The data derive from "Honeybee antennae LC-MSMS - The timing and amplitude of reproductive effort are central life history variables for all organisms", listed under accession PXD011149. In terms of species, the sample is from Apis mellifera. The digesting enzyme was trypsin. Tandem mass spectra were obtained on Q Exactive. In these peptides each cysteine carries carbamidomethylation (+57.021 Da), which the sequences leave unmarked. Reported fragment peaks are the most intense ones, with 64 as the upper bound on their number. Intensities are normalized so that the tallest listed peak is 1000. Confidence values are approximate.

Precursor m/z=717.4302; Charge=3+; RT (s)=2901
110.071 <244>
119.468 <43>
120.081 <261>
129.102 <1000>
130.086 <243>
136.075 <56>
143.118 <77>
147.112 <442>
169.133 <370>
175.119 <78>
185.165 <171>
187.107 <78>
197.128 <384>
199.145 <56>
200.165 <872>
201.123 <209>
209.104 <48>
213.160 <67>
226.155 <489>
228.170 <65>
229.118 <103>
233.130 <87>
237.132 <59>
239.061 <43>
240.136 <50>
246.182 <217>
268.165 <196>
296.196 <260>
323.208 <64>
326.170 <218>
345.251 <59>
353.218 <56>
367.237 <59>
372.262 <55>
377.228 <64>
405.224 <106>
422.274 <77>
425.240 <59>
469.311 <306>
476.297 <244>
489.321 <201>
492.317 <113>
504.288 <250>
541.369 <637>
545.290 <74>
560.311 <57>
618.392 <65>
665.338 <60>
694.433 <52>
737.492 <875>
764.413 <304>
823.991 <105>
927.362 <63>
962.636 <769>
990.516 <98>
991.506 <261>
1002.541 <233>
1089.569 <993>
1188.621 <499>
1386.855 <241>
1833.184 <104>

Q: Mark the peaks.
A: y1 +K at 147.112 | y2 +V at 246.182 | y3 +V at 345.251 | y5 +PV at 541.369 | y7 +PV at 737.492 | y9 +PK at 962.636 | y13 at 1386.855 | y15²⁺ +PY at 823.991 | b2 +VP at 197.128 | b3 +V at 296.196 | b4 +A at 367.237 | b5 +H at 504.288 | b7 +PY at 764.413 | b10 +PVE at 1089.569 | b10²⁺ at 545.290 | b11 +V at 1188.621 | y1-H2O at 129.102 | y1-NH3 at 130.086 | y2-H2O at 228.170 | a2 at 169.133 | a5 at 476.297 | int(VV) at 199.145 | int(VE-CO) at 201.123 | int(AH) at 209.104 | int(PK) at 226.155 | int(VE) at 229.118 | int(PVA) at 268.165 | int(PKP) at 323.208 | int(PVE) at 326.170 | int(PVAH) at 405.224 | int(VPKP) at 422.274 | int(PVEV) at 425.240 | int(PVPVV) at 492.317 | int(PKPVPV) at 618.392 | int(PVAHPY) at 665.338 | imm H at 110.071 | imm Y at 136.075

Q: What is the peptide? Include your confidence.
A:
1. VPVAHPYPVEVPKPVPVVVK	99%

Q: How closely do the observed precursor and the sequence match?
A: m/z calculated: 717.4294. Resulting error: +1.1 ppm.

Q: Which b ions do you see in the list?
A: b2, b3, b4, b5, b7, b10 and b11.